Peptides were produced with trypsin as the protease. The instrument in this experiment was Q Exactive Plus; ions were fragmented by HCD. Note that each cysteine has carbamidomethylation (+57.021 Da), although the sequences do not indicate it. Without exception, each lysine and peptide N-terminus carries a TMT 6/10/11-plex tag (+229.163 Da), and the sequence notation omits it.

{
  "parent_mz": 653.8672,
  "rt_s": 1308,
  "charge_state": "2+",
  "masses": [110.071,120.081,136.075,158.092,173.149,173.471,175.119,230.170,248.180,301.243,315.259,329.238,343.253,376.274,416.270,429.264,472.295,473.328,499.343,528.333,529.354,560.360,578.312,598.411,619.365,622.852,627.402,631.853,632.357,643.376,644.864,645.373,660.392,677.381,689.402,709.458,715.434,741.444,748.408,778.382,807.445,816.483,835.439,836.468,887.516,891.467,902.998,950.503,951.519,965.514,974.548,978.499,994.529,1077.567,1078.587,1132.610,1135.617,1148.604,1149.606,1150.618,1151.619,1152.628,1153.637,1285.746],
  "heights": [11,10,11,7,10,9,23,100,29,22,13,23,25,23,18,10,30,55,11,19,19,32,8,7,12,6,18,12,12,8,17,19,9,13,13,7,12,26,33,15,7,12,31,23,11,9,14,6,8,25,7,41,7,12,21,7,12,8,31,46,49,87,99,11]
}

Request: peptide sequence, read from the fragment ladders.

Precursor (2+) at m/z 653.8672: neutral mass 1305.720 Da.

We read the y series from the C-terminus, starting from water plus a proton (19.018):
y1 175.119: +156.101 = R
y 778.382: +603.263 = an unresolved gap
y 891.467: +113.085 = L/I
y 978.499: +87.032 = S
MH+ - last y ion: 328.23 = V with the terminal +229.16

Here is the b series, read from the N-terminus and starting from a proton (1.007):
b1 329.238: +328.231 = V with the terminal +229.16
b2 416.270: +87.032 = S
b3 529.354: +113.084 = L/I
b4 715.434: +186.080 = W
b5 816.483: +101.049 = T
b6 887.516: +71.033 = A
b7 974.548: +87.032 = S
b9 1132.610: +158.062 = a gap consistent with A + S, or G + T
Last b ion to MH+ minus water: 156.11 = R

That gives VSLWTAS[158.062]R; these steps do not settle the rest. Any L could be I.

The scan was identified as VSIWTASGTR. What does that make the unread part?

GT accounts for the 158.062 gap (calc. 158.069).
Peptide mass: 1305.724 Da (calculated).

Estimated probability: 0.99
Matched peaks: y1-NH3+ 158.092, y1+ 175.119, whole tag 230.170, a1+ 301.243, b1+ 329.238, b2+ 416.270, b3+ 529.354, precursor-H2O++ 644.864, b4+ 715.434, y7+ 778.382, b5+ 816.483, b6+ 887.516, y8+ 891.467, b7+ 974.548, y9+ 978.499, b9+ 1132.610